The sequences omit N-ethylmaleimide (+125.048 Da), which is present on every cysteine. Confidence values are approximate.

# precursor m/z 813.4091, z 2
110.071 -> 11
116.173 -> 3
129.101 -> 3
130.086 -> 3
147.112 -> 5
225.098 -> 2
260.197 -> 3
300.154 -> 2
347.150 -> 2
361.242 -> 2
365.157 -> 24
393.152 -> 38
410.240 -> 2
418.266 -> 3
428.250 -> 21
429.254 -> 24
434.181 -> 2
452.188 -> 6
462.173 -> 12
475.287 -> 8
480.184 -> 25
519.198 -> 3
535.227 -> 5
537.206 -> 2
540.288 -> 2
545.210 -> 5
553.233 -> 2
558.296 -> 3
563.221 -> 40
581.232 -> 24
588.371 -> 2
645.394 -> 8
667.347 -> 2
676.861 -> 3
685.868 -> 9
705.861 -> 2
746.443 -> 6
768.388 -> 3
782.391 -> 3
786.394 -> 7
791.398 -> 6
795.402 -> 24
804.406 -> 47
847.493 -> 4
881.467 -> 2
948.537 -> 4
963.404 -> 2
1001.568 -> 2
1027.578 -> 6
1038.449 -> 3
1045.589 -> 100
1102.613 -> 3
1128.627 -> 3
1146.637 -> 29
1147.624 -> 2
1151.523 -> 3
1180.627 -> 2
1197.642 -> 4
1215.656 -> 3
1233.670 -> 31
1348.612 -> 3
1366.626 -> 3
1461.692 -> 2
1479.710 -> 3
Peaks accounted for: 1045.589 y11+, 804.406 prec-H2O++, 563.221 b6-H2O+, 393.152 b4+, 1233.670 y13+, 1146.637 y12+, 480.184 b5+, 581.232 b6+, 365.157 a4+, 462.173 b5-H2O+, 110.071 imm(H), 685.868 y14++, 475.287 y5+, 645.394 y7+, 1027.578 y11-H2O+, 746.443 y8+, 452.188 a5+, 147.112 y1+, 948.537 y10+, 847.493 y9+, 1348.612 b15-H2O+, 260.197 y2+, 1038.449 b11+, 1128.627 y12-H2O+, 1215.656 y13-H2O+, 676.861 y14-H2O++, 1151.523 b12+, 130.086 y1-NH3+, 129.101 y1-H2O+, 1479.710 b16+, 418.266 y4+, 1366.626 b15+, 588.371 y6+, 553.233 a6+, 705.861 y15-NH3++, 1461.692 b16-H2O+, 300.154 internal TPT, 225.098 internal HS, 361.242 y3+
Candidate: TN[-17.0265]GHSTPTTTGLGGTIK - 65%
Measured neutral mass: 1624.804 Da

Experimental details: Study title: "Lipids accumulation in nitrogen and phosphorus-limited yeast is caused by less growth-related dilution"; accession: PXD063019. Species listed for the study: Yarrowia lipolytica and Rhodotorula toruloides. Sample details: strain: IFO0880; material: cells; method: label-free data-dependent acquisition, Orbitrap Fusion Lumos. For digestion, trypsin was used. Dissociation method: HCD.